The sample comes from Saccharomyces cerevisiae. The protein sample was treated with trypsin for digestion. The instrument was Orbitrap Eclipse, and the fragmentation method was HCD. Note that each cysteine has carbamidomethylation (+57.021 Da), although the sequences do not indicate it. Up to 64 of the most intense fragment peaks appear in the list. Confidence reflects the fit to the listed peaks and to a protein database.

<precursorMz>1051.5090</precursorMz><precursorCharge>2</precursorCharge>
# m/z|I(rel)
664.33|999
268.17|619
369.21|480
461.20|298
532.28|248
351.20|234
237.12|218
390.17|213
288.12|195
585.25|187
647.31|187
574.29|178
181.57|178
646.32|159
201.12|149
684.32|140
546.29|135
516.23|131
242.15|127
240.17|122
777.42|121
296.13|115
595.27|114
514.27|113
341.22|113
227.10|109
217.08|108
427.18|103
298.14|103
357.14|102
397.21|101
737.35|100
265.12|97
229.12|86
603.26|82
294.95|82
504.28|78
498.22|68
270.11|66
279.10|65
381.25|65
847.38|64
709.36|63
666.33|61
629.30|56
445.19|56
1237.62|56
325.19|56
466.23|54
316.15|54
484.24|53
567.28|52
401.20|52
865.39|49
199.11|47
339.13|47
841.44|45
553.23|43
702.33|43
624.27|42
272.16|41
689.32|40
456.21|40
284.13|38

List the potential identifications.
1. DLSEASVYPEYALPK(+42.01)TYN, 98%

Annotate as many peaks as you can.
664.33 -> y5; 369.21 -> PK(+42.01)T internal; 461.20 -> PEYA internal; 532.28 -> PK(+42.01)TY internal; 351.20 -> PK(+42.01)T-H2O internal; 390.17 -> YPE internal; 288.12 -> SEA internal; 585.25 -> b6-H2O; 647.31 -> y5-NH3; 574.29 -> PEYAL internal; 646.32 -> y5-H2O; 201.12 -> a2; 684.32 -> b7-H2O; 516.23 -> b5; 777.42 -> y6; 296.13 -> y2; 427.18 -> b4-H2O; 298.14 -> b3-H2O; 229.12 -> b2; 603.26 -> b6; 498.22 -> b5-H2O; 270.11 -> SEA-H2O internal; 279.10 -> y2-NH3; 381.25 -> LPK(+42.01) internal; 847.38 -> b8-H2O; 445.19 -> b4; 1237.62 -> y10; 316.15 -> b3; 567.28 -> y4; 401.20 -> LSEA internal; 865.39 -> b8; 553.23 -> YPEY internal; 702.33 -> b7